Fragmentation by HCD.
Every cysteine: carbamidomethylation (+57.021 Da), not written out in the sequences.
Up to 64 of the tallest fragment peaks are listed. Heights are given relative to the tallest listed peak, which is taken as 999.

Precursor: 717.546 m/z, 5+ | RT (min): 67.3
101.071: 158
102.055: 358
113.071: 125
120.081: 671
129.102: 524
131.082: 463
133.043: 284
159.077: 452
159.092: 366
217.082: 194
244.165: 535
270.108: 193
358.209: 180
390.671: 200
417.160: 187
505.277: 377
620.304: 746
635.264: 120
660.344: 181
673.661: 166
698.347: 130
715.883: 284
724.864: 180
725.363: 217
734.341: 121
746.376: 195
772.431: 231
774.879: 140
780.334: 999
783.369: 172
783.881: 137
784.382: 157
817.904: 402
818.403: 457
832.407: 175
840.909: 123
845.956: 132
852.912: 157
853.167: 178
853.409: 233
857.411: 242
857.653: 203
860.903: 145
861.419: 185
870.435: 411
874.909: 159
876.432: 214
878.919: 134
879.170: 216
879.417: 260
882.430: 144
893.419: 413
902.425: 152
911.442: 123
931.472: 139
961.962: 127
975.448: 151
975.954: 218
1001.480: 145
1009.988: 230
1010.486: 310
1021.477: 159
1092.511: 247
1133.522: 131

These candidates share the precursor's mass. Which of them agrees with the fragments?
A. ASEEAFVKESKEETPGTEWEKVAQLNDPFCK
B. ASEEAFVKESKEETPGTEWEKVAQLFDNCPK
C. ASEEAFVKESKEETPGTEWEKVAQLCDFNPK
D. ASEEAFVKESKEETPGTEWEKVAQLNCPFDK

Selected: C, ASEEAFVKESKEETPGTEWEKVAQLCDFNPK. In terms of matched b and y ions, the counts are 17 for A, 18 for B, 21 for C and 17 for D.

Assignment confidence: 99%
Interpreted peaks:
imm. Q	101.071
imm. E	102.055
imm. F	120.081
y1-H2O	129.102
a2	131.082
imm. C(cam)	133.043
b2	159.077
imm. W	159.092
SE internal	217.082
y2	244.165
b3-H2O	270.108
y3	358.209
y6^2+	390.671
b4	417.160
y4	505.277
y5	620.304
b6	635.264
y11^2+	660.344
y17^3+	673.661
y12^2+	724.864
y12^2+ iso1	725.363
b7	734.341
y6	780.334
b14^2+	783.369
y13^2+	817.904
y13^2+ iso1	818.403
y14^2+	882.430
y7	893.419
b17-NH3^2+	902.425
b18^2+	975.448
b18^2+ iso1	975.954
y17-NH3^2+	1001.480
y17^2+	1009.988
y17^2+ iso1	1010.486
y8	1021.477
y9	1092.511